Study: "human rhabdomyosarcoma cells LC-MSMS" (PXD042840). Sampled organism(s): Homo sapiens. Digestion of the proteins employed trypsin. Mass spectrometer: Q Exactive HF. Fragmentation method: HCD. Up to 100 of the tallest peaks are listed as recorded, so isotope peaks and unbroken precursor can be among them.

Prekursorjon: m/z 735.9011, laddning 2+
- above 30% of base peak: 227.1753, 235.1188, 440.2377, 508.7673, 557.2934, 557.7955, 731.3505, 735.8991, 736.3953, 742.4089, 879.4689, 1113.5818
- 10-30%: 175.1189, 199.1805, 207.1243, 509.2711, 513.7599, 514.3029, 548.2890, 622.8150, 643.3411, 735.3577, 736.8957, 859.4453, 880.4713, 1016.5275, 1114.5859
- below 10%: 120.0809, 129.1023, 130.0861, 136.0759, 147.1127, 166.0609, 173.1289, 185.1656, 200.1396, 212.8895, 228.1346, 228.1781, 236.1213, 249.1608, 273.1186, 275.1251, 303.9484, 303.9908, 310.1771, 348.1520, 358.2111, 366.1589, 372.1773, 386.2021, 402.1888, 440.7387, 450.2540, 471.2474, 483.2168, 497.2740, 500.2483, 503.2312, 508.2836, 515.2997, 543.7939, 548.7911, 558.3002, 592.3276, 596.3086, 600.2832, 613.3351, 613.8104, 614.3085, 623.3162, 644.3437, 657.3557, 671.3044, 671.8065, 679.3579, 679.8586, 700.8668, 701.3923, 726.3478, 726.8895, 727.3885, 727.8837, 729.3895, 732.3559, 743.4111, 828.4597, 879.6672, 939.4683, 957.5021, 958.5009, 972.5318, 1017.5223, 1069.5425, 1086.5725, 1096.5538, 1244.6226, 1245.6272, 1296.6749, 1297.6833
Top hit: ILMPHHVEPLER [near certain]
Mods: none
Calculated monoisotopic mass: 1469.7813 Da
Precursor mass error: +4.3 ppm
Cleavages seen: 9 of 11
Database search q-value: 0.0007
Source protein: Serpin H1 (SERPINH1, P50454)
Measured neutral mass: 1469.788 Da
Order taken from the database: P9-E11
Assigned peaks: 175.1189: y1; 514.3029: y4; 643.3411: y5; 742.4089: y6; 879.4689: y7; 440.2377: y7++; 1016.5275: y8; 508.7673: y8++; 1113.5818: y9; 557.2934: y9++; 1244.6226: y10; 622.8150: y10++; 679.3579: y11++; 227.1753: b2; 592.3276: b5; 729.3895: b6; 828.4597: b7; 957.5021: b8; 1296.6749: b11; 497.2740: y4-NH3; 1096.5538: y9-NH3; 548.2890: y9-H2O++; 613.8104: y10-H2O++; 199.1805: a2; 701.3923: a6; 726.8895: precursor-H2O++; 727.3885: precursor-NH3++; 735.8991: precursor++; 207.1243: internal-PH-CO; 235.1188: internal-PH; 275.1251: internal-HH; 366.1589: internal-MPH; 372.1773: internal-PHH; 471.2474: internal-PHHV; 228.1781: b2 iso1; 236.1213: internal-PH iso1; 440.7387: y7++ iso1; 509.2711: y8++ iso1; 548.7911: y9-H2O++ iso1; 557.7955: y9++ iso1; 558.3002: y9++ iso2; 614.3085: y10-H2O++ iso1; 623.3162: y10++ iso1; 644.3437: y5 iso1; 679.8586: y11++ iso1; 727.8837: precursor-NH3++ iso1; 736.3953: precursor++ iso1; 736.8957: precursor++ iso2; 743.4111: y6 iso1; 880.4713: y7 iso1; 958.5009: b8 iso1; 1017.5223: y8 iso1; 1114.5859: y9 iso1; 1245.6272: y10 iso1; 1297.6833: b11 iso1